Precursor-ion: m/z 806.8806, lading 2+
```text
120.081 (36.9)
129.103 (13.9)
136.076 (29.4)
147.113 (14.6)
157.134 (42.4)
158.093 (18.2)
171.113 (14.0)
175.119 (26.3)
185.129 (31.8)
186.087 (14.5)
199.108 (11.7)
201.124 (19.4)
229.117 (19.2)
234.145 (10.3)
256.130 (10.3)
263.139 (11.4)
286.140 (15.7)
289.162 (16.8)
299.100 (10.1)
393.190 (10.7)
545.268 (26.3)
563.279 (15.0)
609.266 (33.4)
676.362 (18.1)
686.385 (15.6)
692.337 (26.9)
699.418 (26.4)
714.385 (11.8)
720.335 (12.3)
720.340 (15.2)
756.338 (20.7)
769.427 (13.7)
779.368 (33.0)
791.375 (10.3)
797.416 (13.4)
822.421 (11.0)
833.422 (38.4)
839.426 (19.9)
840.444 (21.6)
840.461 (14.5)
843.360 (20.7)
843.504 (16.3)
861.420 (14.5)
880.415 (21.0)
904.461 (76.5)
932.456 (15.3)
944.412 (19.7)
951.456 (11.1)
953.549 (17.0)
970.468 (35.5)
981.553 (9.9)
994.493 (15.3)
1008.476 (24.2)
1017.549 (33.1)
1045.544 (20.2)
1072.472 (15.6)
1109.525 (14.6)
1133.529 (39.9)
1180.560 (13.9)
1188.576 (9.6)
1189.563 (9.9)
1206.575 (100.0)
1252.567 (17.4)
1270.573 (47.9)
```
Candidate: VEGFGESGMGDLSLSK
Certainty: fairly high
Competing matches: none found
Molecular formula: C68H109N17O26S; Bonds covered: 6 of 15
Explained peaks: F immonium 120.081, y1-H2O 129.103, y1 147.113, a2 201.124, b2 229.117, y2 234.145, b3 286.140, y8-NH3 833.422, y10 994.493, y12 1180.560

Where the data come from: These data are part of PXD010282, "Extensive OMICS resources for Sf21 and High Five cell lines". Organisms in this study: Spodoptera frugiperda and Trichoplusia ni. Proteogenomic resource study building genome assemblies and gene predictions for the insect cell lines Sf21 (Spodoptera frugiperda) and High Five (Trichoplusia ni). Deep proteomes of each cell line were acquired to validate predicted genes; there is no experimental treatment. Conditions of this sample: strain: Sf21; material: cells; extract: tryptic peptides, high pH reversed-phase prefractionated; method: MaxQuant Andromeda peak list, HCD FTMS. The enzyme used for digestion was trypsin. Fragment peaks have been charge-reduced to 1+ wherever their charge could be determined.